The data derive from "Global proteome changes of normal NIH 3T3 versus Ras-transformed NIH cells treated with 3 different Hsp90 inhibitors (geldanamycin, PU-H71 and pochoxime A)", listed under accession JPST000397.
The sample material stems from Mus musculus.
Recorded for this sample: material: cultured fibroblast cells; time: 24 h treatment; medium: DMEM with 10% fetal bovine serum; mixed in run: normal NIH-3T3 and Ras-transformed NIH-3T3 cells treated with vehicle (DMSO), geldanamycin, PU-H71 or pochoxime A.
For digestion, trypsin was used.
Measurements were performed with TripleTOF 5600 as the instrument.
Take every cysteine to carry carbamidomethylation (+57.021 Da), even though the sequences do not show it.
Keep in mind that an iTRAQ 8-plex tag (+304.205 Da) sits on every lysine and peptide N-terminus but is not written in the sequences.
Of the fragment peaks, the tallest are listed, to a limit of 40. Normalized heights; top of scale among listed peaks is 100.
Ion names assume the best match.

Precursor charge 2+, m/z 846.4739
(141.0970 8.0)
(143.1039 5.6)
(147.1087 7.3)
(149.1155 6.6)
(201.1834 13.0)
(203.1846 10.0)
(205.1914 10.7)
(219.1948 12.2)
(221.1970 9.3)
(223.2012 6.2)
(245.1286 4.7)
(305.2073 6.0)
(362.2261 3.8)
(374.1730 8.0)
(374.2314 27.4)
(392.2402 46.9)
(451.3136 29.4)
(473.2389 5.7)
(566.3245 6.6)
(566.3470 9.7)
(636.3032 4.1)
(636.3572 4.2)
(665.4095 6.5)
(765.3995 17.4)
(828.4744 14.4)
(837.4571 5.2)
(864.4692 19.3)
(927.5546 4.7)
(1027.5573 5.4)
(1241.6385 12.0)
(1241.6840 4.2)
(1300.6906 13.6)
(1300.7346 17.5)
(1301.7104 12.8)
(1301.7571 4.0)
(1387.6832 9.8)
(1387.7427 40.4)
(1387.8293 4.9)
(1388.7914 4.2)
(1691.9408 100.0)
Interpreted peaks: 392.2402 (b1), 451.3136 (y1), 473.2389 (internal PFEV), 566.3470 (y2), 636.3572 (b3), 665.4095 (y3), 765.3995 (b4), 828.4744 (y4), 837.4571 (parent-H2O²⁺), 864.4692 (b5), 927.5546 (y5), 1027.5573 (b6), 1241.6385 (b8), 1300.6906 (y8), 1691.9408 (parent)
Call: SPFEVYVDK
P(correct): 99%
Other possibilities: nothing close
Modifications: only the fixed ones | Formula: C65[13C]14H122N16[15N]2O22 | Share of listed intensity explained: 54% | Bond coverage: 7 of 8 | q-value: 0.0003 | Protein's organism: Mus musculus | Measured neutral mass: 1690.933 Da | Order not shown by the fragments: P2-F3